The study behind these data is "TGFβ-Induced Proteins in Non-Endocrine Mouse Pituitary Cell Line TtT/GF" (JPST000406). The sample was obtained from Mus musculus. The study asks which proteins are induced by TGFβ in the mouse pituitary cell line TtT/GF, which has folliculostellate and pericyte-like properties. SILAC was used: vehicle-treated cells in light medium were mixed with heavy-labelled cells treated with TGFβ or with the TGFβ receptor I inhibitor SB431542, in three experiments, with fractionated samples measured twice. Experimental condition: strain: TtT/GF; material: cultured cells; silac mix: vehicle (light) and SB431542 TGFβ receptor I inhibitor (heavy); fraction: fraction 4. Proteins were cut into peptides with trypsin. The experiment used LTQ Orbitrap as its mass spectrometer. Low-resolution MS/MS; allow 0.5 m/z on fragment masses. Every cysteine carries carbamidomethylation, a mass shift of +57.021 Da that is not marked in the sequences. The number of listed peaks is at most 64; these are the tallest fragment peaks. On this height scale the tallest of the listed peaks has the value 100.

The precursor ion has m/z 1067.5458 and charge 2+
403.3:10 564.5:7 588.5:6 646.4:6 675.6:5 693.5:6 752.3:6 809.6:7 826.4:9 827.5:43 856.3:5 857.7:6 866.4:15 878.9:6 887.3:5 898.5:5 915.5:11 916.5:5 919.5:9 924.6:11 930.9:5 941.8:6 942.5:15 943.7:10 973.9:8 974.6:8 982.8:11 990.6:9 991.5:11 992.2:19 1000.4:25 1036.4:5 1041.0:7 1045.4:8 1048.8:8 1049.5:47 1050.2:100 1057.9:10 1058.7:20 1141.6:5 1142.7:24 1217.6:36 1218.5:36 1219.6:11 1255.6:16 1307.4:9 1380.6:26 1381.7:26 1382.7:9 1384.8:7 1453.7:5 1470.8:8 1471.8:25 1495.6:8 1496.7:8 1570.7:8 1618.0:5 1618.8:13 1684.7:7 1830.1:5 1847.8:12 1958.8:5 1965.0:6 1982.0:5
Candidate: CLELFSELAEDK(+6)ENYK(+6)K(+6) (prob. 99%)
Chemical formula: C75[13C]18H146N22O32S | Monoisotopic mass: 2133.0798 Da | Matched intensity: 37% | Bond coverage: 14 of 16 | Protein match: Heat shock protein HSP 90-beta (Hsp90ab1, P11499) | Order not shown by the fragments: C1-L2, A9-E10
Annotated peaks: y6 (827.5); y12 (1471.8); y9 (1142.7); precursor-H2O 2+ (1058.7); y10 (1255.6); y14 2+ (866.4); y7 (942.5); y13 (1618.8); b15 (1847.8); b16 2+ (991.5); b15 2+ or y7-H2O (924.6); b3 (403.3); b11 (1307.4); b9-H2O (1045.4); b8-H2O (974.6); b13 (1570.7); y11 (1384.8); y4 (564.5); b14 (1684.7); y6-H2O (809.6); y14-H2O 2+ (857.7); y5 (693.5); b16-NH3 (1965.0); y12-H2O (1453.7); y15 2+ (930.9); b16 (1982.0)